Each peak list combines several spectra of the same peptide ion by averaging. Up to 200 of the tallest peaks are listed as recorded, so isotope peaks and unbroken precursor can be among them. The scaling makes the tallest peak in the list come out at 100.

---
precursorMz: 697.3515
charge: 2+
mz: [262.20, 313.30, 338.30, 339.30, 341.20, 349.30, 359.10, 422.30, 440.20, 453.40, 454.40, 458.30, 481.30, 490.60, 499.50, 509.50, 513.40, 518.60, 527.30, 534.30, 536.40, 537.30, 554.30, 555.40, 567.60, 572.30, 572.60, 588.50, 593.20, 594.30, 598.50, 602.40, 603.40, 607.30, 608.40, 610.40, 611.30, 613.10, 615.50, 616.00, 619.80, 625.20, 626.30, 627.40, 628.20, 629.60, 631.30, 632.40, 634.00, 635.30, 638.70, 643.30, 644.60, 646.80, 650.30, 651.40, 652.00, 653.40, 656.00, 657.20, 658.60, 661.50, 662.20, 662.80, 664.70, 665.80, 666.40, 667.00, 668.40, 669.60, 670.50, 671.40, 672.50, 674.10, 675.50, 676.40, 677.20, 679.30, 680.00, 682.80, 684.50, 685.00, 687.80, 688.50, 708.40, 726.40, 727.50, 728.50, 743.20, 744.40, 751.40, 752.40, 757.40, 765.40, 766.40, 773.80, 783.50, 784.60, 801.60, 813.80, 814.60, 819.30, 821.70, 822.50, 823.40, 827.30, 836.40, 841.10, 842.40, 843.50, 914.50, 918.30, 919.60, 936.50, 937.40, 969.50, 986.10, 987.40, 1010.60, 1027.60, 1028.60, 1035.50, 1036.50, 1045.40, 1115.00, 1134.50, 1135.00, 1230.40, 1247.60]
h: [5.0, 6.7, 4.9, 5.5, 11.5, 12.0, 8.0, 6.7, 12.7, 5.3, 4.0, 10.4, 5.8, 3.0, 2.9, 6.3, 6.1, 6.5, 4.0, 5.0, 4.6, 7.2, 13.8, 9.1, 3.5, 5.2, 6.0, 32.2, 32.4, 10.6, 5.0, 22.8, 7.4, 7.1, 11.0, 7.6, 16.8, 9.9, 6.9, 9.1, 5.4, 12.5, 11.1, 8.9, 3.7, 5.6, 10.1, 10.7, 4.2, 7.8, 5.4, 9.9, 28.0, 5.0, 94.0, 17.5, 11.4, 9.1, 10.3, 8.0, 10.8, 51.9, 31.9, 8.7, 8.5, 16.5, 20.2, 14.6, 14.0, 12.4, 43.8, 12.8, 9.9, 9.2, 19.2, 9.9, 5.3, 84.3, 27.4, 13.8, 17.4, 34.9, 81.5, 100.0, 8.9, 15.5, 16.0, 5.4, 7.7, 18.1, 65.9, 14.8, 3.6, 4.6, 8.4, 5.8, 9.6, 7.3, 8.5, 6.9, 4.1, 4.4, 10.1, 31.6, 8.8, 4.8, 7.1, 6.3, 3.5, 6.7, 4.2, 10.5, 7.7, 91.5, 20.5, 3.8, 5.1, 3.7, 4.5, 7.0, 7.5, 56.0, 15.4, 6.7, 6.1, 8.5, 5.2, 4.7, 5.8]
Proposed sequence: ATSVVNATGPFSDK [near certain]
PTMs: none; Bonds covered: 12 of 13; Protein: Glycerol-3-phosphate dehydrogenase, mitochondrial (gut2, O14400); Stretches of unproven order: P10-F11
Labelled peaks: 262.20 [y2], 349.30 [y3], 593.20 [y5], 650.30 [y6], 751.40 [y7], 822.50 [y8], 936.50 [y9], 1035.50 [y10], 1134.50 [y11], 611.30 [y12++], 662.20 [y13++], 359.10 [b4], 458.30 [b5], 572.30 [b6], 643.30 [b7], 744.40 [b8], 1247.60 [b13], 341.20 [b4-H2O], 440.20 [b5-H2O], 554.30 [b6-H2O], 726.40 [b8-H2O], 783.50 [b9-H2O], 1027.60 [b11-H2O], 1028.60 [b11-NH3], 688.50 [precursor-H2O++], 594.30 [y5 iso1], 651.40 [y6 iso1], 752.40 [y7 iso1], 823.40 [y8 iso1], 937.40 [y9 iso1], 1036.50 [y10 iso1]

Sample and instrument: The sample analysed here came from Schizosaccharomyces pombe. Note that fragmentation was by CID. Fragments were measured at unit resolution, so match them within 0.5 m/z.